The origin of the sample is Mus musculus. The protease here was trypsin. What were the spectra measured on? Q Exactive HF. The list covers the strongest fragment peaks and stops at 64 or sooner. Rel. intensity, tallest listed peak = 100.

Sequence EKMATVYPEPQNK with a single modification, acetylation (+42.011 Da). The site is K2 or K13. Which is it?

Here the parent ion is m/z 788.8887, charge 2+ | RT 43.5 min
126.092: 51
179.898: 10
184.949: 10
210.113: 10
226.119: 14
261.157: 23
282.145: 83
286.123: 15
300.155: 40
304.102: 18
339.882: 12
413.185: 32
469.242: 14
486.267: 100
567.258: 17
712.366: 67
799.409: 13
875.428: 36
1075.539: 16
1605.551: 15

The location is K2: EK(+42.01)MATVYPEPQNK. Judged by b2 at 300.155, y4 at 486.267 and y6 at 712.366, the fit is to K2 and not to K13.

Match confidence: 98%
Peak assignments: y2 at 261.157, y4 at 486.267, y6 at 712.366, y7 at 875.428, y9 at 1075.539, b2 at 300.155, y4-NH3 at 469.242, b2-H2O at 282.145, b3-H2O at 413.185, int. PQ at 226.119, immonium K(ac)-NH3 at 126.092